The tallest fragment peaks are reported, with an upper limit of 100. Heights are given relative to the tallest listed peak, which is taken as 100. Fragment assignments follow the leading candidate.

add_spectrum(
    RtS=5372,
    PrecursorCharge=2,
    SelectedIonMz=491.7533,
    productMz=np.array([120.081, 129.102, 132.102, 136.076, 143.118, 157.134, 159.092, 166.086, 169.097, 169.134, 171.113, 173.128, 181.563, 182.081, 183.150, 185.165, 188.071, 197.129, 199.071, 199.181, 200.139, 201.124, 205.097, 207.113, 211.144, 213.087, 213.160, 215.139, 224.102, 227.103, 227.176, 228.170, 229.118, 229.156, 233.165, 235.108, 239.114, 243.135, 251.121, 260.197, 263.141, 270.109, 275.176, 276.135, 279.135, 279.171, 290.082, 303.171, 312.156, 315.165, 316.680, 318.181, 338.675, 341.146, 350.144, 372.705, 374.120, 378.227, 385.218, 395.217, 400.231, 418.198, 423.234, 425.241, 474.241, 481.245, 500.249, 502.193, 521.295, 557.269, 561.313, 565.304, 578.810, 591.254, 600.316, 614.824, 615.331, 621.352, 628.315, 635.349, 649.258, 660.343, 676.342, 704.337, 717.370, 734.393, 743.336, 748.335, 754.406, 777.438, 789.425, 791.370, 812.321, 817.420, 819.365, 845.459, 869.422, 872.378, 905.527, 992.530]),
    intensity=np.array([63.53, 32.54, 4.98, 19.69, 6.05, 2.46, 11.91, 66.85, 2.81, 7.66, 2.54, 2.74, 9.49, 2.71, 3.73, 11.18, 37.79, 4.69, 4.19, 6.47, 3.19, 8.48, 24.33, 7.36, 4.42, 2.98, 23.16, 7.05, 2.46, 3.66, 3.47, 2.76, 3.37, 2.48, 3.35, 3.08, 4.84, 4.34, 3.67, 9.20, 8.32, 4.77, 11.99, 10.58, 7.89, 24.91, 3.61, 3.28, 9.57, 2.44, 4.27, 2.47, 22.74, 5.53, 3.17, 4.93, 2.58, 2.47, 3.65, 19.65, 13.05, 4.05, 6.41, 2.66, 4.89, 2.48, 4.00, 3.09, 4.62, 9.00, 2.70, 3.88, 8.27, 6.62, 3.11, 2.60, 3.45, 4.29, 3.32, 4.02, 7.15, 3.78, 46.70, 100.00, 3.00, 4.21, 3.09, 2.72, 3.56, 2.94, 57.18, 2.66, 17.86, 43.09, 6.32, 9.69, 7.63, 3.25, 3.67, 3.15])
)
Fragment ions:
  166.086 y1
  279.171 y2
  869.422 y7
  229.118 b2
  385.218 b3
  500.249 b4
  557.269 b5
  279.135 b5 2+
  704.337 b6
  817.420 b7
  201.124 a2
  676.342 a6
  789.425 a7
  318.181 GFL internal
  120.081 immonium F
Call: IDRDGFLF
Estimated confidence: 50%
Next best: LDRDGFLF (confidence 50%)
I/L variants: identical fragment masses.

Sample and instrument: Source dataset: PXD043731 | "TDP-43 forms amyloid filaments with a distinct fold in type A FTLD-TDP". Taxonomy: Homo sapiens. Digestion was done with chymotrypsin. MS instrument: Orbitrap Eclipse | fragmentation: HCD.